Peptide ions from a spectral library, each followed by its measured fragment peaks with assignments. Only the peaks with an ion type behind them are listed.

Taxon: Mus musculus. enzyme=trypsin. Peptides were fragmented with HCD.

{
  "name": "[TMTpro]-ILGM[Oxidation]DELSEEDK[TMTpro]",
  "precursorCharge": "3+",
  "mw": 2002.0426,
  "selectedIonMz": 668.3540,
  "MZ": [305.214,418.298,451.320,531.383,566.346,588.404,695.389,735.439,824.434,850.466,911.464,915.508,979.507,1092.594],
  "RelativeIntensity": [195,524,1000,432,815,427,614,332,293,313,551,277,908,276],
  "assignment": ["cleaved tag","b1","y1","b2","y2","b3","y3","b4","y4","b5","y5","b6-CH4SO","b6","b7"]
}
Estimated confidence: 99%

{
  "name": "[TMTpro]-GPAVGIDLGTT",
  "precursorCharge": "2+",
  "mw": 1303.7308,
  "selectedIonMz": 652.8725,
  "MZ": [120.066,143.118,157.097,159.076,171.113,201.123,203.103,221.113,229.118,260.124,272.160,286.140,305.214,362.236,373.208,385.208,387.187,399.224,488.235,502.331,530.326,553.298,601.399,629.394,643.868,658.342,686.416,771.505,799.500,914.526,999.615,1027.611,1084.632],
  "RelativeIntensity": [45,110,11,106,82,75,131,69,86,306,30,252,16,94,79,99,26,13,62,58,457,17,83,623,85,19,793,77,264,1000,35,229,180],
  "assignment": ["y1","internal-AV-CO","internal-VG","internal-GT","internal-AV","internal-ID-CO","y2-H2O","y2","internal-ID","y3-H2O","internal-LGT","internal-GID","cleaved tag","b1","y4-H2O","internal-VGID","internal-DLGT","internal-GIDL","y5-H2O","a3","b3","internal-PAVGID","a4","b4","p-H2O++","y7-H2O","b5","a6","b6","b7","a8","b8","b9"]
}
Estimated confidence: 99%

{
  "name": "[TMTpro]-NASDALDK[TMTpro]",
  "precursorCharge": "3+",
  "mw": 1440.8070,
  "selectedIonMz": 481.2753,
  "MZ": [157.134,159.077,185.129,187.071,201.123,203.066,229.118,256.093,274.104,283.678,289.168,305.214,419.258,451.320,462.301,490.295,548.337,559.317,566.347,577.328,674.344,679.432,692.353,735.396,745.382,750.469,763.391,865.496],
  "RelativeIntensity": [59,22,18,15,25,28,32,20,20,15,25,56,199,498,18,160,33,42,1000,75,23,159,927,46,28,23,791,15],
  "assignment": ["internal-AL-CO","internal-AS","internal-AL","internal-DA","internal-LD-CO","internal-SD","internal-LD","internal-ASD-H2O","internal-ASD","y2++","y5+++","cleaved tag","b1","y1","a2","b2","y2-H2O","b3-H2O","y2","b3","b4-H2O","y3","b4","a5","b5-H2O","y4","b5","y5"]
}
Estimated confidence: 99%

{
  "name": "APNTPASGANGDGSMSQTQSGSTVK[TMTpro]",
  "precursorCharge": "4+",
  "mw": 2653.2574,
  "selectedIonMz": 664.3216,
  "MZ": [141.102,145.061,169.097,172.072,198.087,212.103,216.098,230.113,275.698,283.140,295.140,299.135,313.151,317.145,356.193,366.177,384.188,451.320,481.241,550.389,552.278,621.300,639.309,651.436,678.321,696.331,738.469,749.359,767.368,777.479,795.490,864.511,881.411,882.522,1010.579,1053.459,1110.479,1111.628,1179.502,1197.511],
  "RelativeIntensity": [41,36,27,24,30,77,124,86,37,24,25,44,50,47,36,49,187,1000,24,370,83,36,41,148,31,73,74,45,93,26,135,47,60,160,34,55,29,30,123,58],
  "assignment": ["a2","internal-SG","b2","internal-NG","internal-NT-H2O","internal-PN","internal-NT","internal-QT","y2++","b3","internal-PNT-H2O","internal-SQT-H2O","internal-PNT","internal-SQT","a4","b4-H2O","b4","y1","b5","y2","b6","b7-H2O","b7","y3","b8-H2O","b8","y4","b9-H2O","b9","y5-H2O","y5","y6-H2O","b10","y6","y7","b12","b13","y8","b14-H2O","b14"]
}
Estimated confidence: 99%

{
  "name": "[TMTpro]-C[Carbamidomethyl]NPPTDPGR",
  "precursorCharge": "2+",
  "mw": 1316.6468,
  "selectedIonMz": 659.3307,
  "MZ": [158.092,175.119,311.183,312.167,329.193,411.187,437.250,465.245,551.293,579.288,650.322,650.818,676.341,739.373,853.415,874.443,972.442,989.467],
  "RelativeIntensity": [12,112,17,58,1000,38,13,58,21,153,10,11,23,61,20,12,26,573],
  "assignment": ["y1-NH3","y1","y3-H2O","y3-NH3","y3","internal-PPTD","a1","b1","a2","b2","p-H2O++","p-NH3++","b3","y7","y8","b5","b6-NH3","b6"]
}
Estimated confidence: 99%